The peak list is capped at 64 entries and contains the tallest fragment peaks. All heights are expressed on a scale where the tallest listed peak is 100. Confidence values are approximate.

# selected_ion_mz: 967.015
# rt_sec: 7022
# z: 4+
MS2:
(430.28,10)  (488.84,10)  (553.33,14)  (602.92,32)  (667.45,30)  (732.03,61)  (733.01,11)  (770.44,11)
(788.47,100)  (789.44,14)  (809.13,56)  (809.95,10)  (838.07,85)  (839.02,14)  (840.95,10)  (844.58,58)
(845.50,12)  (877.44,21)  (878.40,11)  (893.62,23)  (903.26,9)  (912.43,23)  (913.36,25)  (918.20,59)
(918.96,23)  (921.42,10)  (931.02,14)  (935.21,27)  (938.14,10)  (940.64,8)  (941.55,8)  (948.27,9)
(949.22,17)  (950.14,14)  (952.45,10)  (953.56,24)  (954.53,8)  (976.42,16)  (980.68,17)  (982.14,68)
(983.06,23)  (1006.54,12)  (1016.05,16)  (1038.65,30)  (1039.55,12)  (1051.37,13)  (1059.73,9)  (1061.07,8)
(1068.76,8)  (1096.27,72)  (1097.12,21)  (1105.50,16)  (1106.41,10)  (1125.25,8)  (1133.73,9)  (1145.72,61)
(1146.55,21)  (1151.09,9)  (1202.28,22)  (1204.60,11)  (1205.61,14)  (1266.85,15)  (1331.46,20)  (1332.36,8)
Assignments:
912.43  y7
809.13  y13++
844.58  y14++
918.20  y15++
953.56  y16++
982.14  y17++
1038.65  y18++
1096.27  y19++
1145.72  y20++
1202.28  y21++
1266.85  y22++
1331.46  y23++
877.44  b6
976.42  b7
1105.50  b8
1204.60  b9
602.92  b9++
667.45  b10++
732.03  b11++
788.47  b12++
838.07  b13++
980.68  b16++
1016.05  b17++
1125.25  b19++
878.40  b6 isotope
1106.41  b8 isotope
Hits:
1. [TMTpro]-AAETTVVEVEEIVDIGAFAPEDIHIPQIYVHR (0.99)
Elemental formula: C169[13C]7H275N41[15N]2O54
Calculated mass: 3864.0270 Da
Explained intensity: 65%
Bonds covered: 15 of 31
Protein: Succinyl-CoA:3-ketoacid coenzyme A transferase 1, mitochondrial (OXCT1, P55809)
Position in protein: 237-268
Taxon: Homo sapiens
Neutral mass: 3864.031 Da

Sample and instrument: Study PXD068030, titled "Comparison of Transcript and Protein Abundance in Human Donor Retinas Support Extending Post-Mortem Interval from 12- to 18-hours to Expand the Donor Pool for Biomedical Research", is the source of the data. Biological source: Homo sapiens. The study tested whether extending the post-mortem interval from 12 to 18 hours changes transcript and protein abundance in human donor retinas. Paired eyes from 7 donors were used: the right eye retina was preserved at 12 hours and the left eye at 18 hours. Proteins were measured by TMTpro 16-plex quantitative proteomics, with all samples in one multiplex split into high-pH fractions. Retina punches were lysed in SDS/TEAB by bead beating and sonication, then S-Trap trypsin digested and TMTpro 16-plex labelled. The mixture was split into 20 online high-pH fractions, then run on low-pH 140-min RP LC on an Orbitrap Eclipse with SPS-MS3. Recorded for this sample: material: retina (macular punch inferior to fovea); mixed in multiplex: post-mortem interval 12 h and 18 h, 7 donors; fraction: high pH fraction 24% acetonitrile. Enzyme: trypsin. Mass spectrometer Orbitrap Eclipse, fragmentation CID. Fragments were measured at unit resolution, so match them within 0.5 m/z.